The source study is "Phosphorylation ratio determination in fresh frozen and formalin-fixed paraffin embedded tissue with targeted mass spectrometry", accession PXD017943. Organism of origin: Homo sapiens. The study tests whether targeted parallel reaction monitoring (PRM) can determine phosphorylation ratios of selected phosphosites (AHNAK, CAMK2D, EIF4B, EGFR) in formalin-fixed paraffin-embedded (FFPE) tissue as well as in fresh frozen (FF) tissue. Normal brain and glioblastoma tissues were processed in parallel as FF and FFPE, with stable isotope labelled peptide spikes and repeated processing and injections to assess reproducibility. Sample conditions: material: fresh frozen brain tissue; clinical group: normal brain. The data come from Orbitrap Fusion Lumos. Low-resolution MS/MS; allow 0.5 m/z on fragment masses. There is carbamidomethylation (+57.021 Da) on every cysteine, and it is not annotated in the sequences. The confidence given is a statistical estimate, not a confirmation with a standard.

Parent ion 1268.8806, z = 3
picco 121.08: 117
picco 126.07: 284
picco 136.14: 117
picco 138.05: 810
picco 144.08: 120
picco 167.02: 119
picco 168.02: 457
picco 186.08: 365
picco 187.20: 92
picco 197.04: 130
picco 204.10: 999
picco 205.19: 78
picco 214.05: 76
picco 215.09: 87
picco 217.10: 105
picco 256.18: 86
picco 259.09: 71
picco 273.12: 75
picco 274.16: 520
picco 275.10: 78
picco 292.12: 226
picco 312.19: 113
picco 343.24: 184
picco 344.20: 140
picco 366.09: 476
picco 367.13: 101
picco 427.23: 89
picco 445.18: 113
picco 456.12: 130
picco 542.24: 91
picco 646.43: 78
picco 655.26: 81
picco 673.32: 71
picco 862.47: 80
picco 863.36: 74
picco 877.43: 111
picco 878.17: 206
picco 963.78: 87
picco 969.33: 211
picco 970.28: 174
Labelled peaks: none made
Proposed peptides: no confident match